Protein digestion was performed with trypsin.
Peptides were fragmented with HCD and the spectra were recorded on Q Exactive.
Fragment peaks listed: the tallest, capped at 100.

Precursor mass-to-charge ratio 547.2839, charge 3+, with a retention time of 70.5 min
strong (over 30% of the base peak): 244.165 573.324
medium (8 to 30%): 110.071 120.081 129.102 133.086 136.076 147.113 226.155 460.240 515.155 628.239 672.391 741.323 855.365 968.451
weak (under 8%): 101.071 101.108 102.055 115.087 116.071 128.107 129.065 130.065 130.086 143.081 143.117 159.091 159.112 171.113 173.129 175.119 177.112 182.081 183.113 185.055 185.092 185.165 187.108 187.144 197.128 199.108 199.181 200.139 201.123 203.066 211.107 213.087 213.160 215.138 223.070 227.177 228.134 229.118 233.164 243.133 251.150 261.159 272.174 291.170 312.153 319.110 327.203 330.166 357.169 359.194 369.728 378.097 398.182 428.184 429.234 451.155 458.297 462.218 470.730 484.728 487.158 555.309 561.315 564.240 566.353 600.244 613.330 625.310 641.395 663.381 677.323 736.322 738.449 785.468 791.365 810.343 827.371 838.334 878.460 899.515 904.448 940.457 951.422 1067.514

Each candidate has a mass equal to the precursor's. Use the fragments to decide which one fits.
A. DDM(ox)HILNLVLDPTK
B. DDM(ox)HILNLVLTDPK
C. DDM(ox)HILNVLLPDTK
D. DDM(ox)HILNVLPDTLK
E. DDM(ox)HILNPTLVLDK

Candidate B: DDM(ox)HILNLVLTDPK.

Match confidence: almost certain
Explained peaks: 101.108 [K immonium], 110.071 [H immonium], 129.102 [y1-H2O], 130.086 [y1-NH3], 147.113 [y1], 185.092 [internal DP-CO], 185.165 [internal LV-CO], 187.144 [internal LT-CO], 197.128 [internal LT-H2O], 199.181 [internal IL-CO], 200.139 [internal LN-CO], 203.066 [a2], 213.087 [internal DP], 213.160 [internal LV], 215.138 [internal LT], 226.155 [y2-H2O], 227.177 [internal IL], 228.134 [internal LN], 244.165 [y2], 251.150 [internal HI], 312.153 [internal LTD-H2O], 327.203 [internal NLV], 330.166 [internal LTD], 359.194 [y3], 378.097 [b3], 398.182 [internal M(ox)HI], 428.184 [b7++], 429.234 [internal VLTD], 451.155 [b4-CH4SO], 460.240 [y4], 484.728 [b8++], 487.158 [a4], 515.155 [b4], 555.309 [y5-H2O], 564.240 [b5-CH4SO], 573.324 [y5], 600.244 [a5], 628.239 [b5], 672.391 [y6], 677.323 [b6-CH4SO], 741.323 [b6], 785.468 [y7], 791.365 [b7-CH4SO], 827.371 [a7], 838.334 [b7-NH3], 855.365 [b7], 899.515 [y8], 904.448 [b8-CH4SO], 940.457 [a8], 951.422 [b8-NH3], 968.451 [b8], 1067.514 [b9]